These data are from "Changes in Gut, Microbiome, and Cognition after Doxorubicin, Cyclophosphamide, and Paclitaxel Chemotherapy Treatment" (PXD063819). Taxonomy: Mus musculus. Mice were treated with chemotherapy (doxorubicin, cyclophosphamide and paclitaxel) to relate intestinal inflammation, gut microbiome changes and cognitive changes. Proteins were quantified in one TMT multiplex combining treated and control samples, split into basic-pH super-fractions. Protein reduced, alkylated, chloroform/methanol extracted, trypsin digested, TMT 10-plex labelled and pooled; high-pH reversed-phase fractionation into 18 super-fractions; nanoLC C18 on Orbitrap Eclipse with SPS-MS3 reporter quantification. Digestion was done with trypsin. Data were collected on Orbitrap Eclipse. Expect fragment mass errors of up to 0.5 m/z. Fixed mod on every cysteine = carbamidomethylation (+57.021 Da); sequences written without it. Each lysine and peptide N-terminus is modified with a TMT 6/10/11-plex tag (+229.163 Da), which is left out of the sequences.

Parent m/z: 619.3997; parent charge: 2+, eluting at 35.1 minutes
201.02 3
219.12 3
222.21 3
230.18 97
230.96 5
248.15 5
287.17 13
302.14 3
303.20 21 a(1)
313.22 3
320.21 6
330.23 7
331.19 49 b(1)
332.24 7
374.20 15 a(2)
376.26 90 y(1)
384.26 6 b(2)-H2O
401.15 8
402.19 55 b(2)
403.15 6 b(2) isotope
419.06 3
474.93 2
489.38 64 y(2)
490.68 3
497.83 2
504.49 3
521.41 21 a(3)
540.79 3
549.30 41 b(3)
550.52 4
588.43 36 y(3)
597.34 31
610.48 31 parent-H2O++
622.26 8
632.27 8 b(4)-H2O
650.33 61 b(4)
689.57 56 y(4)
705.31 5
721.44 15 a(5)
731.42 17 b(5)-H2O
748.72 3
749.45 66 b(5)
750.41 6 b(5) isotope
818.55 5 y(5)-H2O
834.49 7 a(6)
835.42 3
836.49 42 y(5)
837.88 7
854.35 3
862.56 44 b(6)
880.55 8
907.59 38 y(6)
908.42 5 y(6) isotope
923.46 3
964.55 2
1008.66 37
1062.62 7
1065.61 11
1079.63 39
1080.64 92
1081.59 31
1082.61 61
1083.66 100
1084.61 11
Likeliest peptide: TAFTVIK, 99%
Chemical formula: C53[13C]8H102N10[15N]2O14 | Theoretical neutral mass: 1236.7848 Da | Bonds covered: 6 of 6 | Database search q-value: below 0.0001 | Species: Mus musculus | Observed mass: 1236.785 Da | Residues whose order the peaks leave open: none